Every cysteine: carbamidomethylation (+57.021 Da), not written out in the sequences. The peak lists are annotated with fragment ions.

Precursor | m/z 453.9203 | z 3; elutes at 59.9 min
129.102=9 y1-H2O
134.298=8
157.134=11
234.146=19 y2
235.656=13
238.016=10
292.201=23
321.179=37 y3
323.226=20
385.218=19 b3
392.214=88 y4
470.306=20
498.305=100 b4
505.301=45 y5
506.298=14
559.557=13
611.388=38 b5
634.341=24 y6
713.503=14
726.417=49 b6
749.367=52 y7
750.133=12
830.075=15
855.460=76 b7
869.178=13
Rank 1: LRDLLDELASSK
Confidence: secure, 99%
Chemical formula: C58H102N16O21
Monoisotopic mass: 1358.7405 Da
Precursor mass error: -1.1 ppm
Bonds covered: 8 of 11
Precursor neutral mass: 1358.739 Da
Order not fixed by the main ion series: L1-D3, S11-K12

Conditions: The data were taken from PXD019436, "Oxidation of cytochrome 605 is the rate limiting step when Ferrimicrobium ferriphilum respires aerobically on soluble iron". Species sampled: Ferrimicrobium acidiphilum DSM 19497. Enzyme used for proteolysis: trypsin. Instrument: Orbitrap Fusion; fragmentation: HCD.